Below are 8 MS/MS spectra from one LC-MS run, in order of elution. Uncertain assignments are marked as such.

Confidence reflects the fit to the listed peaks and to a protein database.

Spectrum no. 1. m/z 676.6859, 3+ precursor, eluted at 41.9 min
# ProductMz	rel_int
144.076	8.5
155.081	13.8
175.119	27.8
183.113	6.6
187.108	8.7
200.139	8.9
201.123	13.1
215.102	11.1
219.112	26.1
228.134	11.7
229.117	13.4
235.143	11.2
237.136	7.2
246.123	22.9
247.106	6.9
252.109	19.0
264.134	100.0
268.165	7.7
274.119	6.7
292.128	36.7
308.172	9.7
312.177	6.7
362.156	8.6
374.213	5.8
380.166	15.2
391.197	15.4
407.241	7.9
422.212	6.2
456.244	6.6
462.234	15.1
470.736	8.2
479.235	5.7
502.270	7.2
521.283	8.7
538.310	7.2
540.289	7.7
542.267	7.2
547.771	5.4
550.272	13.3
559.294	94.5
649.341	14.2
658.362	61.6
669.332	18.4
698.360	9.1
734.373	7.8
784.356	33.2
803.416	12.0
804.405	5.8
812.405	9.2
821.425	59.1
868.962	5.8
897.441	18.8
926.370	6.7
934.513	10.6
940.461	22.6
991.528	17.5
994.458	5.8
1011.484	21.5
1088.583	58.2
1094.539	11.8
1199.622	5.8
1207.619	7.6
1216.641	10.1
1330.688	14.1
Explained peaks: 264.134 = a2 | 559.294 = y5 | 658.362 = y6 | 821.425 = y7 | 1088.583 = y10 | 292.128 = b2 | 175.119 = y1 | 940.461 = b8 | 252.109 = internal-HN | 991.528 = y9 | 391.197 = b3 | 380.166 = internal-HNQ | 462.234 = b4 | 1330.688 = y12 | 155.081 = internal-PG | 1094.539 = b10 | 934.513 = y8 | 1216.641 = y11 | 308.172 = internal-AVH | 812.405 = b7 | 698.360 = b6 | 470.736 = b8^2 | 407.241 = internal-VAVH | 734.373 = y13^2 | 268.165 = internal-PGL | 1207.619 = b11 | 542.267 = y5-NH3 | 502.270 = y4 | 237.136 = internal-VH | 274.119 = b2-H2O | 422.212 = internal-AVHN | 804.405 = y7-NH3 | 1199.622 = y11-NH3 | 374.213 = y3 | 868.962 = y16^2 | 479.235 = internal-VHNQ | 547.771 = b10^2
Ranking:
  [+57.0215]-SFVAVHNQPGLYVGQQAR [0.70]

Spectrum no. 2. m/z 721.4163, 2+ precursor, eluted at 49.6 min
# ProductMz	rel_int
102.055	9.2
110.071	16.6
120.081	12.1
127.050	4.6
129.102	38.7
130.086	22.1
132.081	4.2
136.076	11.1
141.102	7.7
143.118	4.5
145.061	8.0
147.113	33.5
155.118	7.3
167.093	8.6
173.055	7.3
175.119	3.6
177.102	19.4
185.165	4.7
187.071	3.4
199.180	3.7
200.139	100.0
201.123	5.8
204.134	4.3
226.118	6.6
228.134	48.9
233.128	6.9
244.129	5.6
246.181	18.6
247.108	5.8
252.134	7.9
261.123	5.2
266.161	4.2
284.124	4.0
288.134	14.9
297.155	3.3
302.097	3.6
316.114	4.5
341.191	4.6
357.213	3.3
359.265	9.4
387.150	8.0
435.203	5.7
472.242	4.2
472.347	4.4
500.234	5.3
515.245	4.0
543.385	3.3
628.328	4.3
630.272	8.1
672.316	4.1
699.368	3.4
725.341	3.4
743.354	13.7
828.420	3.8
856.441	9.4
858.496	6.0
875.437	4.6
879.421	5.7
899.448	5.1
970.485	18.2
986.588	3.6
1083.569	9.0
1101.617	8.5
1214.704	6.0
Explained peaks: 200.139 = a2 | 228.134 = b2 | 129.102 = y1-H2O | 147.113 = y1 | 130.086 = y1-NH3 | 246.181 = y2 | 970.485 = b9 | 359.265 = y3 | 102.055 = immonium E | 1083.569 = b10 | 1101.617 = y10 | 387.150 = internal-DEAA | 858.496 = y8 | 1214.704 = y11 | 244.129 = internal-DK | 899.448 = b8 | 316.114 = internal-DEA | 472.347 = y4 | 472.242 = internal-IDKD | 986.588 = y9 | 699.368 = b6 | 543.385 = y5 | 357.213 = internal-IDK
Ranking:
  [+57.0215]-GLIDKDEAAILVK [0.65]

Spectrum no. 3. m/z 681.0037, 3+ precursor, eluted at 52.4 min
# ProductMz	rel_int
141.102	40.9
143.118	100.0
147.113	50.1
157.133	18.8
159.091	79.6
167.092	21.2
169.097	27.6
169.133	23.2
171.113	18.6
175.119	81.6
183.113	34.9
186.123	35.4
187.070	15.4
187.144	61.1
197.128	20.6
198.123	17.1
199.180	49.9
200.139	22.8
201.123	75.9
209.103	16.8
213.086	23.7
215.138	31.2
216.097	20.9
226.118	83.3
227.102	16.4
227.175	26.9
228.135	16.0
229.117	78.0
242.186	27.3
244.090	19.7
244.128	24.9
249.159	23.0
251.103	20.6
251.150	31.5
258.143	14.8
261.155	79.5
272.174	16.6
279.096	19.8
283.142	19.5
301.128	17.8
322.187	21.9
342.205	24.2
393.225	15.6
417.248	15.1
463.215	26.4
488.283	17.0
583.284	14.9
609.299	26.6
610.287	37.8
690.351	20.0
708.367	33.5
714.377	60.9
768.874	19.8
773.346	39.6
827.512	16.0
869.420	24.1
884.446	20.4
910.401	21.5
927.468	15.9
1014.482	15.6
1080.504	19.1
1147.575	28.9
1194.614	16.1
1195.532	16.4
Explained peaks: 261.155 = y2 | 229.117 = b2 | 201.123 = a2 | 147.113 = y1 | 773.346 = y6 | 610.287 = y5 | 463.215 = y4 | 244.128 = y2-NH3 | 342.205 = b3 | 910.401 = y7 | 768.874 = y13^2 | 1080.504 = y9 | 1195.532 = y10
Ranking:
  LDLYGK[+57.0215]VDGLHYFSDNK [0.70]

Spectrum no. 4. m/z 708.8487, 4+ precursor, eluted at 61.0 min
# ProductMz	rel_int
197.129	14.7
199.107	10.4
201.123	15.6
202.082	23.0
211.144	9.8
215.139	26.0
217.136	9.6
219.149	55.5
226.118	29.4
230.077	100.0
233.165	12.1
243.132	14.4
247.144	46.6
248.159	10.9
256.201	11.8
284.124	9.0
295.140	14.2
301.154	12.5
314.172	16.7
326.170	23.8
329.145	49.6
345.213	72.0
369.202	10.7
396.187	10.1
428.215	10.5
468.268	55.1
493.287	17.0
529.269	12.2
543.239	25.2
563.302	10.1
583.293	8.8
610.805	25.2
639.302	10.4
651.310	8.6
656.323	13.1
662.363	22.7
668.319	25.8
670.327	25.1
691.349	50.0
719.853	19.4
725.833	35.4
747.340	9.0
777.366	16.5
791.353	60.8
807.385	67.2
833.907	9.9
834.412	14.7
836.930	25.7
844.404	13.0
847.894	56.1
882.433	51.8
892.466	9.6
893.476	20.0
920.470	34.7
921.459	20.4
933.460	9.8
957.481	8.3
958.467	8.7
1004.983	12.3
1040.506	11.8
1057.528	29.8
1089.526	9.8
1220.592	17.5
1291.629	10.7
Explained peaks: 230.077 = b2 | 807.385 = y7 | 468.268 = y4 | 882.433 = y15^2 | 329.145 = b3 | 920.470 = y8 | 1057.528 = y9 | 226.118 = internal-PAG | 543.239 = b5 | 610.805 = y10^2 | 670.327 = y6 | 326.170 = internal-DLP | 202.082 = a2 | 719.853 = y12^2 | 1220.592 = y10 | 314.172 = internal-DVV | 777.366 = y13^2 | 834.412 = y14^2 isotope | 656.323 = b6 | 301.154 = a3 | 1004.983 = y18^2 | 529.269 = y9^2 | 1040.506 = y19^2 | 369.202 = y3 | 1291.629 = y11 | 428.215 = b4 | 199.107 = internal-TP | 833.907 = y14^2 | 211.144 = internal-LP | 583.293 = y5
Ranking:
  [+57.0215]-GDVVDLPAGSTPLDFAYHIHSDVGHR [0.70]

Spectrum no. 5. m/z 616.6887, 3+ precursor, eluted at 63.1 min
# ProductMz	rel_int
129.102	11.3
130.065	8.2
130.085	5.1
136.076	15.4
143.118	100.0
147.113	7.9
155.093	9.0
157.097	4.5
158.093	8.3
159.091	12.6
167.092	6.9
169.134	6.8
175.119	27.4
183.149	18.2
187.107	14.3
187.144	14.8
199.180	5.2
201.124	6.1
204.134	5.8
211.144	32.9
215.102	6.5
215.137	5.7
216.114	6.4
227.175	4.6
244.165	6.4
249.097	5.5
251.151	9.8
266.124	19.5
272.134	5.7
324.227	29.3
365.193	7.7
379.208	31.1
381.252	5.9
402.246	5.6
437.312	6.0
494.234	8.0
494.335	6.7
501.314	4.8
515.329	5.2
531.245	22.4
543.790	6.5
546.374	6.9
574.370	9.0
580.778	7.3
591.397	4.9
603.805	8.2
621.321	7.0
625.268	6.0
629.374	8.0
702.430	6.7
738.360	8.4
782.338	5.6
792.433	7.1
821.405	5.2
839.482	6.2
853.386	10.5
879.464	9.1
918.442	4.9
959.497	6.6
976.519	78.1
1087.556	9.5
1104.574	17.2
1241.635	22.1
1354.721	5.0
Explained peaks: 143.118 = a1 | 976.519 = y8 | 211.144 = internal-PL | 379.208 = internal-IHQ | 324.227 = internal-PLL | 175.119 = y1 | 1241.635 = y10 | 266.124 = internal-HQ | 183.149 = internal-PL-CO | 1104.574 = y9 | 136.076 = immonium Y | 251.151 = internal-IH | 1087.556 = y9-NH3 | 879.464 = y7 | 574.370 = internal-PLLIH | 158.093 = y1-NH3 | 629.374 = y5 | 792.433 = y6 | 621.321 = y10^2 | 702.430 = internal-PLLIHQ | 494.335 = b4 | 959.497 = y8-NH3 | 543.790 = y9-H2O^2 | 839.482 = y14^2 | 437.312 = internal-PLLI | 381.252 = b3 | 272.134 = y2-NH3 | 402.246 = y3 | 515.329 = y4 | 199.180 = internal-LL-CO | 1354.721 = y11 | 227.175 = internal-LL
Ranking:
  [+57.0215]-IPLLIHQPSYNLLNR [0.25]

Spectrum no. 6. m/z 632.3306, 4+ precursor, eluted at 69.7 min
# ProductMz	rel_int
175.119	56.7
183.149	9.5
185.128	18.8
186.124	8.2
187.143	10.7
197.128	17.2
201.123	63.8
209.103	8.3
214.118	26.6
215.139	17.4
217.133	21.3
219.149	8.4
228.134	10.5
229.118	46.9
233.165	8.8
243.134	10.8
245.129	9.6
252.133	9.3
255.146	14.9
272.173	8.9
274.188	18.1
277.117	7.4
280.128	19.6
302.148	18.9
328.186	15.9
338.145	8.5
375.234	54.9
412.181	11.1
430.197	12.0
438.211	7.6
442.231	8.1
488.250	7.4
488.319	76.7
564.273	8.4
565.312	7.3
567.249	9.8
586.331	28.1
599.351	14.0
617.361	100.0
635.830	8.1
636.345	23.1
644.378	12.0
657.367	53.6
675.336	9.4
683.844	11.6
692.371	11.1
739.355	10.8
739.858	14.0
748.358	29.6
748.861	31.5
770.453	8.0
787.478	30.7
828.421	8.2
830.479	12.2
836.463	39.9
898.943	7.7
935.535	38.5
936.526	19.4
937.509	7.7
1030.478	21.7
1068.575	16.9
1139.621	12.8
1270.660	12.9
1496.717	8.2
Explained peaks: 617.361 = y5 | 488.319 = y4 | 175.119 = y1 | 375.234 = y3 | 748.861 = b12^2 isotope | 787.478 = y7 | 748.358 = b12^2 | 302.148 = internal-PFG | 274.188 = y2 | 599.351 = y5-H2O | 739.858 = b12-NH3^2 | 430.197 = b3 | 683.844 = b11^2 | 412.181 = b3-H2O | 739.355 = b12-H2O^2 | 675.336 = b11-NH3^2 | 338.145 = internal-HAE | 770.453 = y7-NH3 | 898.943 = b15^2 | 438.211 = internal-TQHA | 488.250 = internal-SWIT
Ranking:
  [+57.0215]-EKDLSWITQHAEPFGIEITVR [0.50]
  EK[+57.0215]DLSWITQHAEPFGIEITVR [0.10]
  E[+57.0215]KDLSWITQHAEPFGIEITVR [0.05]

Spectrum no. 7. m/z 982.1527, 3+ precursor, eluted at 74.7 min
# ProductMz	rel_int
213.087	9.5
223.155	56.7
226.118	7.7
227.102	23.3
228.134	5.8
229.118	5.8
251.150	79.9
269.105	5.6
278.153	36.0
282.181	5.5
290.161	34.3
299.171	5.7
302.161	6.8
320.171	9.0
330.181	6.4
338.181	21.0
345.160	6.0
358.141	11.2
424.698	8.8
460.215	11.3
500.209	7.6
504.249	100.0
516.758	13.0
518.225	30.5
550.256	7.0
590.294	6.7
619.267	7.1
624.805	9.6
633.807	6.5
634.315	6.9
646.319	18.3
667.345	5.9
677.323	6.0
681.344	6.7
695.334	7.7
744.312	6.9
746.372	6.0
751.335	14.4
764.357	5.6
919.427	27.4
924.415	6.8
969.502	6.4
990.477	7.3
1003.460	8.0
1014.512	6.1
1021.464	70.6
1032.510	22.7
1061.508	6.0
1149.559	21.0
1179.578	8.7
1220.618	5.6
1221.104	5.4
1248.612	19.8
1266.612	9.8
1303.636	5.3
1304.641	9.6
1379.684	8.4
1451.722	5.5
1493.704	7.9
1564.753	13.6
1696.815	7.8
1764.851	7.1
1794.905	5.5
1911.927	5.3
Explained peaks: 504.249 = y4 | 251.150 = b2 | 1021.464 = y9 | 223.155 = a2 | 278.153 = y2 | 518.225 = internal-PGTFD | 919.427 = b10 | 227.102 = internal-PE | 1032.510 = b11 | 1149.559 = y10 | 338.181 = b3 | 1248.612 = y11 | 751.335 = b8 | 1564.753 = b16 | 516.758 = b11^2 | 460.215 = b10^2 | 358.141 = internal-PEM | 1266.612 = b13 | 624.805 = b13-H2O^2 | 213.087 = internal-PD | 320.171 = b3-H2O | 424.698 = b9^2 | 1179.578 = b12 | 1379.684 = b14 | 1003.460 = y9-H2O | 1493.704 = y13 | 226.118 = internal-GPA | 1764.851 = y16 | 619.267 = y5 | 550.256 = b5 | 924.415 = y8 | 681.344 = b14-H2O^2 | 590.294 = b12^2 | 633.807 = b13^2 | 1014.512 = b11-H2O | 345.160 = internal-NMV | 299.171 = internal-LAN | 282.181 = internal-PAL | 1303.636 = y25^2 | 1911.927 = y17
Ranking:
  HLSPDGSGPALFSLANMVKPGTFDPEMK selected as M+1 [0.99]
Chemical formula: C131H203N33O40S2
Matched intensity: 79%
Bonds covered: 19 of 27
Residues whose order the peaks leave open: H1-L2, P4-D5, G6-G8, G21-F23, P25-E26, M27-K28

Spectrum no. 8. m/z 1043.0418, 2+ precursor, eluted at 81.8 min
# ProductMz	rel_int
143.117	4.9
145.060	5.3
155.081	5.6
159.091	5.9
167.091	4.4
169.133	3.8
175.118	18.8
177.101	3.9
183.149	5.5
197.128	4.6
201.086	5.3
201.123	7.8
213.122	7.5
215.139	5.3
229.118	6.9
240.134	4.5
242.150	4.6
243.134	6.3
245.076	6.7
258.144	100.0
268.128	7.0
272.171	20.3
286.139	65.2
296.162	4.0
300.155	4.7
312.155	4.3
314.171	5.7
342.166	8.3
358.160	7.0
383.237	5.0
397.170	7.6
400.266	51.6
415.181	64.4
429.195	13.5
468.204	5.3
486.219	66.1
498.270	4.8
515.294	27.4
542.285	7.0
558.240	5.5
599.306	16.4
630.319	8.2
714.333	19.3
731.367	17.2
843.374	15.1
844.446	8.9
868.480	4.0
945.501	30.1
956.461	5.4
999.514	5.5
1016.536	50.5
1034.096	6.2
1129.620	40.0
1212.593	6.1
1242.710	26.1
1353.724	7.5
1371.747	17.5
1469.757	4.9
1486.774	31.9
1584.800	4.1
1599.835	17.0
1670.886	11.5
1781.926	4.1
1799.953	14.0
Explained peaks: 258.144 = a2 | 486.219 = b4 | 286.139 = b2 | 415.181 = b3 | 400.266 = y3 | 1016.536 = y9 | 1129.620 = y10 | 1486.774 = y13 | 945.501 = y8 | 515.294 = y4 | 1242.710 = y11 | 272.171 = y2 | 714.333 = b6 | 175.118 = y1 | 1371.747 = y12 | 731.367 = y6 | 599.306 = b5 | 843.374 = b7 | 1799.953 = y16 | 429.195 = internal-EALD | 1670.886 = y15 | 844.446 = y7 | 630.319 = y5 | 201.123 = internal-LD-CO | 397.170 = b3-H2O | 1353.724 = y12-H2O | 358.160 = internal-LDE | 268.128 = b2-H2O | 229.118 = internal-LD | 245.076 = internal-DE | 243.134 = internal-IE | 314.171 = internal-IEA | 999.514 = y9-NH3 | 956.461 = b8 | 201.086 = internal-EA | 145.060 = a1 | 468.204 = b4-H2O | 215.139 = internal-TL | 383.237 = y3-NH3 | 1469.757 = y13-NH3 | 498.270 = y4-NH3 | 300.155 = internal-ALD | 197.128 = internal-TL-H2O | 1781.926 = y16-H2O | 296.162 = internal-IEA-H2O
Ranking:
  [+57.0215]-DIEALDELLATLTDDKPR [0.70]

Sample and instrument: The biological source of the sample is Escherichia coli. The protease used was trypsin. Mass spectrometer: Q Exactive. Fragmentation method: HCD.